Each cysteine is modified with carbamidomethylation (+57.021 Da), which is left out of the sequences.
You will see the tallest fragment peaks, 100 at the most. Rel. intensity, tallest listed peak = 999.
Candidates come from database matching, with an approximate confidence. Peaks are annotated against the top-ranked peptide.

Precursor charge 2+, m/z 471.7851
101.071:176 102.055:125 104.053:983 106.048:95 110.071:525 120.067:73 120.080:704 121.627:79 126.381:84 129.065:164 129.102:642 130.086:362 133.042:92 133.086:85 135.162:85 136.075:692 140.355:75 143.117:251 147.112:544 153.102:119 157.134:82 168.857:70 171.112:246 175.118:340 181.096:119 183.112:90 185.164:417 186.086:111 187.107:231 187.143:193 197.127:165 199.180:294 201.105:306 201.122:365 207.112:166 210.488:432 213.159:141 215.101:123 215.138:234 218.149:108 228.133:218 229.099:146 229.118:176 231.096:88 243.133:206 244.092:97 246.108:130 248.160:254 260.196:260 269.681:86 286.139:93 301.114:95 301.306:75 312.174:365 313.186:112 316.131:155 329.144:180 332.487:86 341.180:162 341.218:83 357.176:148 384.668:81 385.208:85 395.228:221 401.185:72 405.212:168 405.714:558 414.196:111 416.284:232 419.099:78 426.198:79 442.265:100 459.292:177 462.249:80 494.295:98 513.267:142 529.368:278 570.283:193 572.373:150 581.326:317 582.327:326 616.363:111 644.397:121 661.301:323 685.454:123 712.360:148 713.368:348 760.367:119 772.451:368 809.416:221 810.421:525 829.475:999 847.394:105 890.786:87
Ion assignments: 147.112 (y1+ +K); 260.196 (y2+ +L); 416.284 (y4+ +GV); 529.368 (y5+ +I); 644.397 (y6+ +D); 772.451 (y8+ +GA); 829.475 (y9+ +G); 171.112 (b2+ +LG); 228.133 (b3+ +G); 414.196 (b5+ +AD); 129.102 (y1-H2O+); 130.086 (y1-NH3+); 153.102 (b2-H2O+); 143.117 (a2+); 186.086 (internal GGA); 244.092 (internal GAD); 286.139 (internal DIG); 301.114 (internal GGAD); 357.176 (internal GADI); 385.208 (internal DIGV)
Match: LGGADIGVLK, confident, 99%
Theoretical neutral mass: 941.5546 Da | Precursor error: +1.1 ppm | Explained intensity: 26% | Cleavages seen: 8 of 9 | Source protein: Trifunctional enzyme subunit alpha, mitochondrial (LOC116304116, A0A6P8ITU5) | Residues: 622-631 | Precursor neutral mass: 941.556 Da | Stretches of unproven order: G7-V8

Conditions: Sample: Actinia fragacea. For digestion, trypsin was used. Data were collected on Q Exactive HF.